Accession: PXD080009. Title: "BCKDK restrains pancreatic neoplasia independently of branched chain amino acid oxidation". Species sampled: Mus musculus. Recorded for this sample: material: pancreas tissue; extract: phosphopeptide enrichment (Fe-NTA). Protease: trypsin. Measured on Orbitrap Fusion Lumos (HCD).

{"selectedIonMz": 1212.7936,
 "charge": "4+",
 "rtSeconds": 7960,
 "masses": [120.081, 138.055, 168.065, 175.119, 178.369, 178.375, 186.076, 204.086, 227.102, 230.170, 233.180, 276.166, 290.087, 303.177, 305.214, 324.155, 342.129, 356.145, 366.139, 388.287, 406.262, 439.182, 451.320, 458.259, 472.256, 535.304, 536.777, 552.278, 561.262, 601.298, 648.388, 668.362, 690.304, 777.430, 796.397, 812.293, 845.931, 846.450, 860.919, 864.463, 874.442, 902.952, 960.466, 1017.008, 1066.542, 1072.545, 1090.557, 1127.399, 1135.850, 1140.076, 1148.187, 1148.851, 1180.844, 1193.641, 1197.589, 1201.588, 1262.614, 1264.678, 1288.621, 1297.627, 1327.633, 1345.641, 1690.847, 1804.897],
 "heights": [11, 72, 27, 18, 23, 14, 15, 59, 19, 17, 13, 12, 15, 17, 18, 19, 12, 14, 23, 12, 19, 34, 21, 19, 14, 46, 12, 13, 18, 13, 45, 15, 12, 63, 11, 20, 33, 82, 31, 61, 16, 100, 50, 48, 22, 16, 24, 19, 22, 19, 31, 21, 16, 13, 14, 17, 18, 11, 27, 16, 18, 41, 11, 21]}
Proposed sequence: [TMTpro]-TELES[Phospho]PEESGPPEDEEDAEDFVIDGGPEEAAAK[TMTpro]EEEQR - highly likely, 90% / [TMTpro]-TELESPEES[Phospho]GPPEDEEDAEDFVIDGGPEEAAAK[TMTpro]EEEQR - less likely, 5%
Too few site-determining ions to place the modification firmly.
Chemical formula: C188[13C]14H310N45[15N]4O86P
Theoretical neutral mass: 4847.1479 Da
Precursor mass error: -0.5 ppm
Intensity explained: 59%
Backbone bonds with an ion: 21 of 37
Stretches of unproven order: S5-G10, P11-D17, A18-E19, P27-E29, A32-K33
Assigned peaks (first sequence):
imm(F)	120.081
y1	175.119
int PE	227.102
y2	303.177
tag ion	305.214
int PPE	324.155
int PED	342.129
int PEE	356.145
b1	406.262
int PPED	439.182
b2	535.304
y4	561.262
b3	648.388
y9++	668.362
y5	690.304
b4	777.430
y12++	845.931
b5-H3PO4	846.450
y13++	874.442
y14++	902.952
y15++	960.466
y16++	1017.008
y17++	1066.542
b7-H3PO4	1072.545
y28+++	1135.850
y18++	1140.076
y7	1193.641
y19++	1197.589
b8-H3PO4	1201.588
y8	1264.678
b9-H3PO4	1288.621
y21++	1297.627
b10-H3PO4	1345.641
y12	1690.847
y14	1804.897